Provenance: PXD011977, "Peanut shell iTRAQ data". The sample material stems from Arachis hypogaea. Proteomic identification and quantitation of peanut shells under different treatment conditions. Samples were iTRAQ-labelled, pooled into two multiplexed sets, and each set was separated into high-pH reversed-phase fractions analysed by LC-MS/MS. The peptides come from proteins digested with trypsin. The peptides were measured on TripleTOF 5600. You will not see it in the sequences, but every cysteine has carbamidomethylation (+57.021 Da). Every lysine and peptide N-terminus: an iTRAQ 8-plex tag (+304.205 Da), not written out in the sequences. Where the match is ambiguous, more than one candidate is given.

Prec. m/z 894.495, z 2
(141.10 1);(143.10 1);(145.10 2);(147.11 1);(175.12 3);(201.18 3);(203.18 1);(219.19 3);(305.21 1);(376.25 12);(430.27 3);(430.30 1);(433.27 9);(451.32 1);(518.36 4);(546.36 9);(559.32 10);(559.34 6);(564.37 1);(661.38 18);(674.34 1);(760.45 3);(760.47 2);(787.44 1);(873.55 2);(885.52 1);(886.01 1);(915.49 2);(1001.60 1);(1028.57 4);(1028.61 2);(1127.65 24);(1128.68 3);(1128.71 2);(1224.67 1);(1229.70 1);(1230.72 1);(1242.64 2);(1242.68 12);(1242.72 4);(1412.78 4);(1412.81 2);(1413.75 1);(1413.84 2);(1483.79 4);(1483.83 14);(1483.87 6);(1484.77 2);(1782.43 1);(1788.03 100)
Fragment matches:
175.12  y1+
430.27  y4+
559.32  y5+
674.34  y6+
787.44  y7+
915.49  y8+
1028.57  y9+
1127.65  y10+
1242.68  y11+
1412.78  y13+
376.25  b1+
433.27  b2+
546.36  b3+
661.38  b4+
760.45  b5+
873.55  b6+
1001.60  b7+
1229.70  b9+
1224.67  y11-H2O+
1483.79  b12-NH3+
518.36  a3+
885.52  p-H2O++
886.01  p-NH3++
1788.03  p+
305.21  intact tag
Sequences that fit:
1. AGIN[Deamidated]VIQIDEAALR (prob. 99%)
Modified residues: deamidation on N4; Monoisotopic mass: 1787.0096 Da; Matched intensity: 77%; Precursor neutral mass: 1786.975 Da